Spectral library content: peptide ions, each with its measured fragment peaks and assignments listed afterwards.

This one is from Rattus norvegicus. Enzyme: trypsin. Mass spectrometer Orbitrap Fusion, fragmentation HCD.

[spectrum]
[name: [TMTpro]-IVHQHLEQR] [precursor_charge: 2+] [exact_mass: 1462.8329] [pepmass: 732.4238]
m/z | Abundance (%) | assignment
173.498 | 38 | 
173.503 | 8 | 
175.119 | 28 | y1
223.155 | 6 | 
230.170 | 11 | 
233.180 | 6 | 
285.167 | 6 | y2-H2O
286.151 | 5 | y2-NH3
303.177 | 30 | y2
304.230 | 5 | 
305.214 | 21 | intact tag
321.209 | 11 | 
323.225 | 13 | 
380.156 | 4 | 
380.192 | 5 | HLE internal
390.303 | 21 | a1
391.746 | 13 | b4^2
418.299 | 39 | b1
446.277 | 9 | 
451.320 | 7 | 
460.275 | 13 | b5^2
491.315 | 13 | 
508.253 | 7 | QHLE internal
517.367 | 19 | b2
545.304 | 8 | y4
553.751 | 4 | 
566.203 | 4 | 
581.339 | 14 | b7^2
622.330 | 5 | 
626.433 | 7 | a3
628.366 | 4 | 
636.374 | 5 | 
636.401 | 7 | 
654.425 | 17 | b3
665.335 | 5 | y5-NH3
675.359 | 8 | 
682.363 | 20 | y5
683.401 | 7 | 
684.364 | 11 | 
684.404 | 18 | 
723.909 | 4 | prec-NH3^2
744.377 | 4 | 
765.423 | 5 | 
782.484 | 17 | b4
810.421 | 10 | y6
877.510 | 5 | 
919.542 | 5 | b5
930.452 | 8 | y7-NH3
947.479 | 24 | y7
1006.552 | 5 | 
1046.548 | 29 | y8
1161.669 | 4 | b7
1234.673 | 10 | 
1261.565 | 4 | 
1285.681 | 5 | 
1290.690 | 7 | 
1291.699 | 12 | 
1292.695 | 13 | 
1302.700 | 16 | 
1303.703 | 26 | 
1306.714 | 24 | 
1308.721 | 71 | 
1309.720 | 100 | 
1337.717 | 6 | 
Posterior probability: 99%

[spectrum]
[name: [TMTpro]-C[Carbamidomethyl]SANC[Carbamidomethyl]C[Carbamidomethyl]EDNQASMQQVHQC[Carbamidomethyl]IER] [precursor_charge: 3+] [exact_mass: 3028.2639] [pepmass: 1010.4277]
m/z | Abundance (%) | assignment
175.119 | 52 | y1
178.064 | 10 | 
230.077 | 8 | DN internal
230.170 | 8 | 
243.109 | 12 | NQ internal
257.124 | 11 | QQ internal
260.106 | 12 | MQ internal
266.125 | 15 | HQ internal
269.124 | 10 | 
275.081 | 9 | NC[Carbamidomethyl] internal
287.135 | 8 | y2-NH3
290.080 | 13 | C[Carbamidomethyl]E internal
303.155 | 15 | 
304.161 | 22 | y2
305.214 | 9 | intact tag
321.068 | 9 | C[Carbamidomethyl]C[Carbamidomethyl] internal
341.109 | 11 | 
365.193 | 8 | QVH internal
369.182 | 15 | 
377.695 | 10 | 
403.693 | 18 | 
405.107 | 14 | C[Carbamidomethyl]ED internal
417.245 | 18 | y3
421.700 | 26 | y6^2
429.690 | 10 | 
437.250 | 8 | a1
438.204 | 9 | 
449.197 | 39 | 
465.245 | 53 | b1
475.196 | 8 | SMQQ internal
552.277 | 40 | b2
565.138 | 8 | C[Carbamidomethyl]C[Carbamidomethyl]ED internal
577.276 | 51 | y4
595.319 | 14 | a3
605.303 | 8 | b3-H2O
623.314 | 65 | b3
679.181 | 8 | 
687.324 | 9 | y5-H2O
688.308 | 13 | y5-NH3
705.335 | 69 | y5
737.357 | 77 | b4
763.787 | 9 | 
772.298 | 24 | 
799.304 | 9 | 
806.378 | 9 | 
807.817 | 13 | 
825.367 | 12 | y6-NH3
842.393 | 100 | y6
869.392 | 16 | a5
897.387 | 46 | b5
941.462 | 46 | y7
1029.423 | 8 | a6
1052.496 | 8 | y8-NH3
1057.418 | 17 | b6
1069.520 | 30 | y8
1180.555 | 10 | y9-NH3
1186.461 | 14 | b7
1197.578 | 26 | y9
1301.488 | 18 | b8
1328.620 | 16 | y10
1415.532 | 8 | b9
1415.651 | 26 | y11
1416.654 | 26 | y11 13C
1486.688 | 17 | y12
Posterior probability: 99%